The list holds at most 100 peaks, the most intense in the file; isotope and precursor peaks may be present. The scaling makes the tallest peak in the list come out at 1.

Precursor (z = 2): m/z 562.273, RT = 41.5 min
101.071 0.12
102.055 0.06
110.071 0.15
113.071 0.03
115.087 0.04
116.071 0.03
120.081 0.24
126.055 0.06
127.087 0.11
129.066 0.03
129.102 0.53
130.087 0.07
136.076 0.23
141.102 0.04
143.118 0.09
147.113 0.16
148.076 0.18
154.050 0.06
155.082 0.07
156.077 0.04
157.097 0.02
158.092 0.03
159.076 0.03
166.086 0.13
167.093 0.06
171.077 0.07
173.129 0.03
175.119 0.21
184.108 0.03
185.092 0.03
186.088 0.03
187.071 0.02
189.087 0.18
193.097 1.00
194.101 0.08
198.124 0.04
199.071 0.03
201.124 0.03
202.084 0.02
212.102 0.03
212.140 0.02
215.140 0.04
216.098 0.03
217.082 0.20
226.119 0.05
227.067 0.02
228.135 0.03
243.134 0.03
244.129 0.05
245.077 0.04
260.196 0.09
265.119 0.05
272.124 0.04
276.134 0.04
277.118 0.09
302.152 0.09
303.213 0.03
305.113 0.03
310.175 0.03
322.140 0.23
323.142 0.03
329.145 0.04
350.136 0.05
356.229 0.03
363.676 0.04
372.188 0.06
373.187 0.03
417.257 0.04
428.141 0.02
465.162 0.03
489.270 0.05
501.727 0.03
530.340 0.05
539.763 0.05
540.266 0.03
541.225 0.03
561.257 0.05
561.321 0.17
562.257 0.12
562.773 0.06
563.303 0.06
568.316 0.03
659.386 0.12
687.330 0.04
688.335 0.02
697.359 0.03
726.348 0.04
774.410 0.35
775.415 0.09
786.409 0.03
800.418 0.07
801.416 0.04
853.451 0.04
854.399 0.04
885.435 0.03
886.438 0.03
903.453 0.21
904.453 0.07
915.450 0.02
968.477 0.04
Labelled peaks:
a1 193.097
y6 774.410
a2 322.140
Imm-Y 136.076
y1 175.119
y7 903.453
y5 659.386
y6 13C 775.415
a1 13C 194.101
y7 13C 904.453
Imm-E 102.055
y4 530.340
b2 350.136
y3 417.257
y7-18 885.435
a2 13C 323.142
y1-17 158.092
y2 303.213
b3 465.162
y7-18 13C 886.438
internal INK 356.229
First choice: [+57.0215]-YEDEINKR, 85% or something unlisted, 15%
Elemental formula: C47H74N14O18
Monoisotopic mass: 1122.5306 Da
Intensity explained: 37%
Backbone bonds with an ion: 7 of 7
Measured neutral mass: 1122.531 Da
Order not shown by the fragments: none

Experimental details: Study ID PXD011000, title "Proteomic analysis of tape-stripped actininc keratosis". The sample was sourced from Homo sapiens. Proteolysis was carried out with trypsin. Measured on Q Exactive (HCD).